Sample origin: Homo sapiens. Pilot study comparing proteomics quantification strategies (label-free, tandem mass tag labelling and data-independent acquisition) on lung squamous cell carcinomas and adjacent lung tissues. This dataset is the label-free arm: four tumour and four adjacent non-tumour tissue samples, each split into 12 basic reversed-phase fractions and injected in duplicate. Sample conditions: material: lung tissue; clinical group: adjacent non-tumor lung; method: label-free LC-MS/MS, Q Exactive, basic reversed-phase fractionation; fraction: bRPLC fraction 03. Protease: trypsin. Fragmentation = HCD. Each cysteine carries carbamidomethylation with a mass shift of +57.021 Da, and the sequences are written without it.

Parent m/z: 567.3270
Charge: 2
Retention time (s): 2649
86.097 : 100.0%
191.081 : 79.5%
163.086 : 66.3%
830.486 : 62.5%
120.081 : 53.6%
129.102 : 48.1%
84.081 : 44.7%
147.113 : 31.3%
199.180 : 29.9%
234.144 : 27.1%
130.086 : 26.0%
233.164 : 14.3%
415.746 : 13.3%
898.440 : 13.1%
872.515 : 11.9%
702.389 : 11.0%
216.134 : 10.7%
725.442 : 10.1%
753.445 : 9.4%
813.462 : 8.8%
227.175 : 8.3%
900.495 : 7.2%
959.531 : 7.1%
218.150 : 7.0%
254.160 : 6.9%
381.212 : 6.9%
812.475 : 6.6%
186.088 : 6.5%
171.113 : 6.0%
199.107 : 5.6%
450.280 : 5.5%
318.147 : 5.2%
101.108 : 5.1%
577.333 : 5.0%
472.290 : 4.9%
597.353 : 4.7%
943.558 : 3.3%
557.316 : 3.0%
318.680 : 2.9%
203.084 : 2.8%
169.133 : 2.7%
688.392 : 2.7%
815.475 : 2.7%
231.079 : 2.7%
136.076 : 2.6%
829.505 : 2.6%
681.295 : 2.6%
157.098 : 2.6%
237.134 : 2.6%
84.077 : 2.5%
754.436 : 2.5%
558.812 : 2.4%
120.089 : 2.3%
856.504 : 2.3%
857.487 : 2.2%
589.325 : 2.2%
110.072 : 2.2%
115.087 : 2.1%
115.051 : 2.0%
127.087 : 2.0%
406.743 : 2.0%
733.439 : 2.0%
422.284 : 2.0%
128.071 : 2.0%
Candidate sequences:
#1 (carb)-FLPRPVFSK: confident
PTMs: carbamylation on the N-terminus | Chemical formula: C55H84N14O12 | Monoisotopic mass: 1132.6393 Da | Precursor mass error: +0.1 ppm | Explained intensity: 77% | Species: Homo sapiens | Precursor neutral mass: 1132.639 Da | Residues whose order the peaks leave open: P5-V6
Ion assignments: 86.10: imm. L/I; 191.08: b1; 163.09: a1; 830.49: y7; 120.08: imm. F; 129.10: y1-H2O; 84.08: imm. K-NH3; 147.11: y1; 234.14: y2; 130.09: y1-NH3; 415.75: y7++; 216.13: y2-H2O; 725.44: a6; 753.45: b6; 813.46: y7-NH3; 254.16: internal-PR; 381.21: y3; 812.48: y7-H2O; 450.28: internal-PRPV; 101.11: imm. K; 577.33: y5; 472.29: y8++; 597.35: internal-PRPVF; 557.32: b4; 318.68: b5-H2O++; 558.81: parent-NH3++; 406.74: y7-H2O++; 733.44: y6